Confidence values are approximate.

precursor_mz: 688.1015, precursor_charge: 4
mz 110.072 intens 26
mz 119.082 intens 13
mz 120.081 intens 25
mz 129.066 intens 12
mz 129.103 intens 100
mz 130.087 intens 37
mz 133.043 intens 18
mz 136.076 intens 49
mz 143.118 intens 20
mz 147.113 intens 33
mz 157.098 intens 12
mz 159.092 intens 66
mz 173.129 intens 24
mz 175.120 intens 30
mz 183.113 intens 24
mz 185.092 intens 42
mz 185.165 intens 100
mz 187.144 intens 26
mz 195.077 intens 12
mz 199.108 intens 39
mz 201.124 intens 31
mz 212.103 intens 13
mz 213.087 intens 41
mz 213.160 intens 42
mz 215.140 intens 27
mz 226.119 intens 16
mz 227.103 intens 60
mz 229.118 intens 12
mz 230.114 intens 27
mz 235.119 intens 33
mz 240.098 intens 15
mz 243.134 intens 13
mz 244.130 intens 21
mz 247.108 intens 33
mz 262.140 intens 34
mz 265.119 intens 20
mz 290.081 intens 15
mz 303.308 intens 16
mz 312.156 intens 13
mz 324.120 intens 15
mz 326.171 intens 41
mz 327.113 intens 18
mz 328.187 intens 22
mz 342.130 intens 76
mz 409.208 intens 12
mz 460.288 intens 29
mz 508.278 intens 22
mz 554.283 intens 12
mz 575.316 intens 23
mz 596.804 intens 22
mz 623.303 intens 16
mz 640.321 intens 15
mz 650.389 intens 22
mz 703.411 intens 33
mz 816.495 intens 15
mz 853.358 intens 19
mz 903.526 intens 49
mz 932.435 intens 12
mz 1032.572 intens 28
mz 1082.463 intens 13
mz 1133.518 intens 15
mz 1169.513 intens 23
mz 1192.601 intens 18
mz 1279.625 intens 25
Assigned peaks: 120.081 imm. F, 129.103 y1-H2O, 130.087 y1-NH3, 133.043 imm. C(cam), 147.113 y1, 185.165 a2, 213.160 b2, 244.130 y2-H2O, 262.140 y2, 312.156 y5++, 324.120 internal-DPE-H2O, 326.171 internal-LDP, 328.187 b3, 342.130 internal-DPE, 508.278 y4, 554.283 b5, 623.303 y5, 1169.513 y9
ID: VLDPEVTQQTVELKEEC[+57.0215]KDFVDK
Est. probability: 0.90
Alternatives: n/a
Molecular formula: C119H193N29O43S | Theoretical neutral mass: 2748.3528 Da | Precursor error: +8.8 ppm | Explained intensity: 37% | Bonds covered: 8 of 22 | Measured neutral mass: 2748.377 Da | Order not shown by the fragments: V1-L2, P4-E5, V6-K14, E15-K18, F20-V21

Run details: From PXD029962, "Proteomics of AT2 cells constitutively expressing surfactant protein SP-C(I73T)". This sample is of Mus musculus origin. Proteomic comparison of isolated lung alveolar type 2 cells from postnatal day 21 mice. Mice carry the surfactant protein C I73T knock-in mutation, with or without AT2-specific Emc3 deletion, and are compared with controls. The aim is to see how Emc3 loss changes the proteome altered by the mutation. Recorded for this sample: strain: C57BL/6J; material: isolated lung alveolar type 2 cells; genotype: Sftpc I73T knock-in (I73T/CreERT). Cleaved with trypsin. The mass spectrometer used was Q Exactive HF, with HCD as the fragmentation method.